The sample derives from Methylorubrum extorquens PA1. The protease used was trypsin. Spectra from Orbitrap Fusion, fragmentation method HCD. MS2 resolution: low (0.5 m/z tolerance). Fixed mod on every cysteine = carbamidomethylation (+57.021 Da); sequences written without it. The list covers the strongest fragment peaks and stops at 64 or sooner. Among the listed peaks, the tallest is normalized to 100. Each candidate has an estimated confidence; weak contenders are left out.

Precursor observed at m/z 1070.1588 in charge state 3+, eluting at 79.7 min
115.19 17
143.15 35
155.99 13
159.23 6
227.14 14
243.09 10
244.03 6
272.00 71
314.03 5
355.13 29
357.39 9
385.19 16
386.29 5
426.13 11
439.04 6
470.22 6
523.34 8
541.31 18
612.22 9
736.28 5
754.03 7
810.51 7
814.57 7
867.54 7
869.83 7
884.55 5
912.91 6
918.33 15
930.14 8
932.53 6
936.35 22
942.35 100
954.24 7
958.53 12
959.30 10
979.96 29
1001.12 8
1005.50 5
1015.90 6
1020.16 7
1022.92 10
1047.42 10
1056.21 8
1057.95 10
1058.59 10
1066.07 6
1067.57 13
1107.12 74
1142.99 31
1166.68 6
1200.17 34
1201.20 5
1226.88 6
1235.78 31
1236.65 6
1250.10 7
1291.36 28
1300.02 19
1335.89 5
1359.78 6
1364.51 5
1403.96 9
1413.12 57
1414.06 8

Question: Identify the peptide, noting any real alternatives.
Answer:
1. AAELPEQADAPDEIDESITRVPFEDDGAAH [99%]

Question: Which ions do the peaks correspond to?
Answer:
- a2, 115.19
- b2, 143.15
- y1, 155.99
- y2, 227.14
- b3, 272.00
- y4, 355.13
- b4, 385.19
- b4 13C, 386.29
- y5, 470.22
- b8, 810.51
- y17²⁺ or y26-H2O³⁺, 936.35
- y26³⁺, 942.35
- y9, 958.53
- y27³⁺, 979.96
- y18²⁺, 1001.12
- y28³⁺, 1022.92
- y19²⁺, 1058.59
- b20-H2O²⁺, 1067.57
- y20²⁺, 1107.12
- y21²⁺, 1142.99
- y22²⁺, 1200.17
- y23²⁺, 1235.78
- y24²⁺, 1300.02
- y26-H2O²⁺ or y26-NH3²⁺, 1403.96
- y26²⁺, 1413.12